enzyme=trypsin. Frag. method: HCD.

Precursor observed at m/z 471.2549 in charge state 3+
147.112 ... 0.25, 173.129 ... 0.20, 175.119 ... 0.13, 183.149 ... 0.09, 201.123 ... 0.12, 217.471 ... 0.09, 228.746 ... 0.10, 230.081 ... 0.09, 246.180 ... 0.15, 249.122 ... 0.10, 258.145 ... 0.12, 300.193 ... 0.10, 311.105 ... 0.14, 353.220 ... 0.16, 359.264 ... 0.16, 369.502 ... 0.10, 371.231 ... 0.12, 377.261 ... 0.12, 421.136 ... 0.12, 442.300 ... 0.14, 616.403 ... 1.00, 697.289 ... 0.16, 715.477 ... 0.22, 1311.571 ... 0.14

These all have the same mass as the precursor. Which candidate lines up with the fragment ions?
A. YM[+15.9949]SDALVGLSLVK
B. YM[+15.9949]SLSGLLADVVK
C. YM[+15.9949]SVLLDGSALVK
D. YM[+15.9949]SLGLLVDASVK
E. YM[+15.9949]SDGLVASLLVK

Answer A: YM[+15.9949]SDALVGLSLVK.

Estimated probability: 99%
Explained peaks: 147.112 = y(1) | 173.129 = internal LS-CO | 201.123 = internal LS | 246.180 = y(2) | 258.145 = internal GLS | 300.193 = y(6)-NH3++ | 311.105 = b(2) | 359.264 = y(3) | 371.231 = internal GLSL | 421.136 = internal M[+15.9949]SDA | 616.403 = y(6) | 697.289 = b(6) | 715.477 = y(7)